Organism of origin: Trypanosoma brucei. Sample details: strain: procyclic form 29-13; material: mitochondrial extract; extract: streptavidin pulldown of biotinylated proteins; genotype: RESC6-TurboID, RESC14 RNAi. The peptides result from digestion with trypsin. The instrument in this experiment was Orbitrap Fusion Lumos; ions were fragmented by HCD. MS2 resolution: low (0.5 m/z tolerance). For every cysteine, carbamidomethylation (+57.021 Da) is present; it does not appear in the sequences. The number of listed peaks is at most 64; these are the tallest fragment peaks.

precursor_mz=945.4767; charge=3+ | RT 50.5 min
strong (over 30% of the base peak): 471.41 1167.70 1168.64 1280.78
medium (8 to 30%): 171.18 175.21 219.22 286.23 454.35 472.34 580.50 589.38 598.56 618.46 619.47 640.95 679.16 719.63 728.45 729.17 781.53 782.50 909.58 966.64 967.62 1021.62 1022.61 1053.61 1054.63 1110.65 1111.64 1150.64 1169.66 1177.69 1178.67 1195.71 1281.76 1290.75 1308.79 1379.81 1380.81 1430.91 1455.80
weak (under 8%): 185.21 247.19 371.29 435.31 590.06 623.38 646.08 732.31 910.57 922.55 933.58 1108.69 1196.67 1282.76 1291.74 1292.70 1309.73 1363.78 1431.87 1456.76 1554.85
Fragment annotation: 171.18 -> b2 | 175.21 -> y1 | 286.23 -> b3 | 371.29 -> a4 | 454.35 -> y4-NH3 | 471.41 -> y4 | 472.34 -> y4+i | 598.56 -> b12^2 | 618.46 -> y5 | 619.47 -> y5+i | 640.95 -> y12^2 | 646.08 -> b13-H2O^2 | 719.63 -> b14-H2O^2 | 728.45 -> b7 or b14^2 | 781.53 -> y6 | 782.50 -> y6+i | 909.58 -> y7 | 922.55 -> b9 | 966.64 -> y8 | 967.62 -> y8+i | 1021.62 -> b10 | 1022.61 -> b10+i | 1053.61 -> y9 | 1054.63 -> y9+i | 1108.69 -> b11 | 1110.65 -> y10 | 1111.64 -> y10+i | 1150.64 -> y11-NH3 | 1167.70 -> y11 | 1168.64 -> y11+i | 1177.69 -> b12-H2O | 1195.71 -> b12 | 1196.67 -> b12+i | 1280.78 -> y12 | 1281.76 -> y12+i | 1290.75 -> b13-H2O | 1308.79 -> b13 | 1309.73 -> b13+i | 1379.81 -> y13 | 1380.81 -> y13+i | 1455.80 -> b14 | 1456.76 -> b14+i | 1554.85 -> b15
Interpretation: VADLSQNHGVSSIM(+15.99)VIGGSGQYFPQAR (prob. 99%)
PTMs: oxidation on M14; Formula: C122H192N36O40S; Theoretical neutral mass: 2833.3817 Da; Bonds covered: 18 of 26; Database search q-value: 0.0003; Source protein: Mitochondrial RNA binding complex 1 subunit (Tb03.30P12.70, Q57ZF2); Residues: 442-468; Species: Trypanosoma brucei